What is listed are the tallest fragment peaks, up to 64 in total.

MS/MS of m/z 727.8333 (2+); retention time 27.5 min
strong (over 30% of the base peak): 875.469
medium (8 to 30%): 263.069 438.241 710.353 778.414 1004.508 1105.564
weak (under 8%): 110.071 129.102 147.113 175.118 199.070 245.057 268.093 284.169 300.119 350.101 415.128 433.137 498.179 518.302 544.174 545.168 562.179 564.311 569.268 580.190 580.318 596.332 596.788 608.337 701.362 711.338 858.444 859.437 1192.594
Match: M[Oxidation]DSTEPPYSQKR (confidence 0.99)
Matched intensity: 78% | Order taken from the database: M1-D2, P7-Y8, S9-K11
Assignments: 175.12: y1, 518.30: y4, 778.41: y6, 875.47: y7, 438.24: y7^2, 1004.51: y8, 1105.56: y9, 1192.59: y10, 263.07: b2, 350.10: b3, 580.19: b5, 858.44: y7-NH3, 199.07: b2-CH4SO, 245.06: b2-H2O, 433.14: b4-H2O, 562.18: b5-H2O, 701.36: internal PPYSQK

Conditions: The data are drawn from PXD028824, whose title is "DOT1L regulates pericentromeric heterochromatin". The sample was sourced from Mus musculus. The proteins were cleaved with trypsin. Tandem mass spectra were obtained on Q Exactive Plus.